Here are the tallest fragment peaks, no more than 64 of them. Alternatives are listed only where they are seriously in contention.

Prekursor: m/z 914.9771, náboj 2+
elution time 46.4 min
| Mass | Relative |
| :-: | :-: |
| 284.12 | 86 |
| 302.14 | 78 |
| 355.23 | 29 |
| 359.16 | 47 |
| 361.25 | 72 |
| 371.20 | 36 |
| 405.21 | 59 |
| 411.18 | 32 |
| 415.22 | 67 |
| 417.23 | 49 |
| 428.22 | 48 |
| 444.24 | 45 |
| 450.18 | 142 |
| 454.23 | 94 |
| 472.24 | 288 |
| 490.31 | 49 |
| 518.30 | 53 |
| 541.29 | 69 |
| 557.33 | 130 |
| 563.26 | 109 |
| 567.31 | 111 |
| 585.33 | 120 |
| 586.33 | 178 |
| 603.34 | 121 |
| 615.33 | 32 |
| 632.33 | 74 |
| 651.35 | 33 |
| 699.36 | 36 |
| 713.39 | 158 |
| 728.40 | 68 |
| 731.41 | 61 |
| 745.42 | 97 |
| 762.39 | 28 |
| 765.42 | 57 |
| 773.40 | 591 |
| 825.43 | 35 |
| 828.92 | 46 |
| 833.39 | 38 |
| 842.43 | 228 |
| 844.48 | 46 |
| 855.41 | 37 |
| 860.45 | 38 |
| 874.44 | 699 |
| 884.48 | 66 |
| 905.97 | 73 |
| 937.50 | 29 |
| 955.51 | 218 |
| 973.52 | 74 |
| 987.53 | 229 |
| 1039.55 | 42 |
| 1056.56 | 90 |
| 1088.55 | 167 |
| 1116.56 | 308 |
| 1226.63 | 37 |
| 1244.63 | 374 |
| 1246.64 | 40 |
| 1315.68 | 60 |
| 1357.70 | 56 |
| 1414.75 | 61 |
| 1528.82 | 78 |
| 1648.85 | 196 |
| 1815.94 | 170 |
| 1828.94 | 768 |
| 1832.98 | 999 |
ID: ATEIGIQEITPIIC[+57.0215]DR, 99%
PTMs: carbamidomethylation on C14; Elemental formula: C78H133N21O27S; Theoretical neutral mass: 1827.9400 Da; Matched intensity: 61%; Bonds covered: 11 of 15; Measured neutral mass: 1827.940 Da
Peaks accounted for:
mz,ion
1828.94,parent
874.44,y7
773.40,y6
1244.63,y10
1116.56,y9
472.24,b5
987.53,y8
842.43,b8
955.51,b9
713.39,b7
450.18,y3
557.33,a6
585.33,b6
567.31,b6-18
563.26,y4
454.23,b5-18
1056.56,b10
284.12,b3-18
302.14,b3
905.97,parent-18(2+)
415.22,b4
1414.75,y12
1357.70,y11
828.92,y14(2+)
444.24,a5
1226.63,y10-18
699.36,y12-17(2+)
937.50,b9-18

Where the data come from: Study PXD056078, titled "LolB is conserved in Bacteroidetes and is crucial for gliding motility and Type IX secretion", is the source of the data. The sample derives from Flavobacterium johnsoniae. The proteins had been digested by trypsin. Data were collected on timsTOF Pro.